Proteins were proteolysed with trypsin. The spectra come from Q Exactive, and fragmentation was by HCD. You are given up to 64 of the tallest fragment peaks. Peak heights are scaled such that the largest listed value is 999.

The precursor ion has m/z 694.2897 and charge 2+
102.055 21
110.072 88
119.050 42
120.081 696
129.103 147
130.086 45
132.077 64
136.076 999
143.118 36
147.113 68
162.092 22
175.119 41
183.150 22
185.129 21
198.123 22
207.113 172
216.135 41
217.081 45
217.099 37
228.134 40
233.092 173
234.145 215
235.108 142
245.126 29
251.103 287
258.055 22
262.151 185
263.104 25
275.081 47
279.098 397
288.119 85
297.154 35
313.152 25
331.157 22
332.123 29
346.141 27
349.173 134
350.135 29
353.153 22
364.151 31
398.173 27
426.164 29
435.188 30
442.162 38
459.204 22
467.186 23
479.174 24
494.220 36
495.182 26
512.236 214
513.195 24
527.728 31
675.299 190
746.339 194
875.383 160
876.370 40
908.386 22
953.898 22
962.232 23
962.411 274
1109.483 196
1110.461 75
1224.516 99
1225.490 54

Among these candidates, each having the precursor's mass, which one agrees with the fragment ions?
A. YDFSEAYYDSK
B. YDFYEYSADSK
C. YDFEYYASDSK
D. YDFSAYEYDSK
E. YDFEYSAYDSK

A, peptide YDFSEAYYDSK. b and y ions that find a matching peak: 13 for A, 8 for B, 8 for C, 11 for D and 9 for E.

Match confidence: firm
Peak identities: [(147.113, "y1"), (234.145, "y2"), (349.173, "y3"), (512.236, "y4"), (675.299, "y5"), (746.339, "y6"), (875.383, "y7"), (962.411, "y8"), (1109.483, "y9"), (1224.516, "y10"), (279.098, "b2"), (426.164, "b3"), (513.195, "b4"), (129.103, "y1-H2O"), (130.086, "y1-NH3"), (216.135, "y2-H2O"), (331.157, "y3-H2O"), (494.220, "y4-H2O"), (251.103, "a2"), (398.173, "a3"), (207.113, "internal-FS-CO"), (217.081, "internal-SE"), (217.099, "internal-FS-H2O"), (235.108, "internal-FS"), (263.104, "internal-DF"), (288.119, "internal-SEA"), (332.123, "internal-DFS-H2O"), (346.141, "internal-FSE-H2O"), (350.135, "internal-DFS"), (364.151, "internal-FSE"), (435.188, "internal-FSEA"), (442.162, "internal-YYD"), (102.055, "E immonium"), (120.081, "F immonium"), (136.076, "Y immonium")]